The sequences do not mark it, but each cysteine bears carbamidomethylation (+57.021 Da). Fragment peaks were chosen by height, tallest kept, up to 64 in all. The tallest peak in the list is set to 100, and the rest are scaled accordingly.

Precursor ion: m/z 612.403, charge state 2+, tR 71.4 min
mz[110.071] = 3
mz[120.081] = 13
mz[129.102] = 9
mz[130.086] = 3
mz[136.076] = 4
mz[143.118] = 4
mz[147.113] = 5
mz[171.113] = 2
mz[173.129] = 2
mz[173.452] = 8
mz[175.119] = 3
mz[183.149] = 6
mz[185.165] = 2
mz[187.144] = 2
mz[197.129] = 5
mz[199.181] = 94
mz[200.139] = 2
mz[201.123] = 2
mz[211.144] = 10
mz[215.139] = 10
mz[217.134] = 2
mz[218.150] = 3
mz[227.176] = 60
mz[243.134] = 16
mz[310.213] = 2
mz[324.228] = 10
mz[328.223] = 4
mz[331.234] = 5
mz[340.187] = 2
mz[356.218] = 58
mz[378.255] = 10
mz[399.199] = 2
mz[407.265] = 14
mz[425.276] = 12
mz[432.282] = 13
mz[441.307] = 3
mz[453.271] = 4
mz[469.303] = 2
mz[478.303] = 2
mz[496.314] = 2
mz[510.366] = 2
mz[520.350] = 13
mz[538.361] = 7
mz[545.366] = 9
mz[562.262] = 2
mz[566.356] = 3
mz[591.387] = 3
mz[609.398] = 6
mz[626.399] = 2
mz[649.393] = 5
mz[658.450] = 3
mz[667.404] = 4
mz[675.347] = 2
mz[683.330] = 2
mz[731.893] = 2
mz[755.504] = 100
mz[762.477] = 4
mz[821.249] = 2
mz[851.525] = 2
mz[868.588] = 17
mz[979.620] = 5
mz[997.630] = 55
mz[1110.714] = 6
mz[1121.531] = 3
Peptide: IIEIPIITIAK
Assignment confidence: likely
Competing matches: IIEIPLITIAK - unlikely
The sequence fits with Ile and with Leu.
Peak assignments, assuming the first:
ion	m/z
y1	147.113
y2	218.150
y3	331.234
y4	432.282
y5	545.366
y6	658.450
y7	755.504
y7^2	378.255
y8	868.588
y9	997.630
y10	1110.714
b2	227.176
b3	356.218
b4	469.303
b5	566.356
y1-H2O	129.102
y1-NH3	130.086
y2-H2O	200.139
y2-NH3	201.123
y9-H2O	979.620
a2	199.181
a3	328.223
a4	441.307
a5	538.361
IP-CO internal	183.149
IT-CO internal	187.144
IT-H2O internal	197.129
IP internal	211.144
IT internal	215.139
IE internal	243.134
IPI internal	324.228
EIP internal	340.187
PIIT internal	425.276
IEIP internal	453.271
PIITIA internal	609.398

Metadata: Species listed for the study: Sulfurospirillum multivorans and Sulfurospirillum cavolei NBRC 109482. Conditions of this sample: material: cells; extract: crude extract, short SDS gel cleanup. The proteins were cleaved with trypsin. Instrument: Orbitrap Fusion, HCD.